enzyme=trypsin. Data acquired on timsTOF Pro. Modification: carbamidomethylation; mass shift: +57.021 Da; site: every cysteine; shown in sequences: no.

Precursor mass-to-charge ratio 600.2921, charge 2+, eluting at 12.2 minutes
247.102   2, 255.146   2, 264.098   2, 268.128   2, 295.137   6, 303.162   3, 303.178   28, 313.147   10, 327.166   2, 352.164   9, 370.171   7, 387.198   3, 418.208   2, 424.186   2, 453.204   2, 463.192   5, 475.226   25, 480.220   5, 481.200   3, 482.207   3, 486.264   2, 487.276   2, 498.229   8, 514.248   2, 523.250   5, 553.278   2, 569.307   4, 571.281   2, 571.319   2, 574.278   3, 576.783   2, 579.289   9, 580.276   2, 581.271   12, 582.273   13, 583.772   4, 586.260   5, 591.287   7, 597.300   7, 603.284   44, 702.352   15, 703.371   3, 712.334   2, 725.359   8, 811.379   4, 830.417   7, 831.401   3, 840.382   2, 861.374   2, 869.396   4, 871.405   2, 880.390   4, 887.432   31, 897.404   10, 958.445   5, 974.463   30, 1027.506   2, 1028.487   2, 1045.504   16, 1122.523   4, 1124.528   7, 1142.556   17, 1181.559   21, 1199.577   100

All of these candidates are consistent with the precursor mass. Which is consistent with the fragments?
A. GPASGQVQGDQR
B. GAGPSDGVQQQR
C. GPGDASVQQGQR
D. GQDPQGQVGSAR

A, which is GPASGQVQGDQR. Looking at matched b and y ions, we get 17 for A, 5 for B, 7 for C and 1 for D.

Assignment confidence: 99%
Peak labels: 295.137 -> b4-H2O, 303.178 -> y2, 313.147 -> b4, 352.164 -> b5-H2O, 370.171 -> b5, 418.208 -> y3, 475.226 -> y4, 480.220 -> b6-H2O, 481.200 -> b6-NH3, 498.229 -> b6, 514.248 -> y10-H2O++, 523.250 -> y10++, 569.307 -> a7, 579.289 -> b7-H2O, 580.276 -> b7-NH3, 586.260 -> y5-NH3, 591.287 -> prec-H2O++, 597.300 -> b7, 603.284 -> y5, 702.352 -> y6, 725.359 -> b8, 830.417 -> y7, 887.432 -> y8, 897.404 -> b10, 974.463 -> y9, 1028.487 -> y10-NH3, 1045.504 -> y10, 1142.556 -> y11, 1199.577 -> prec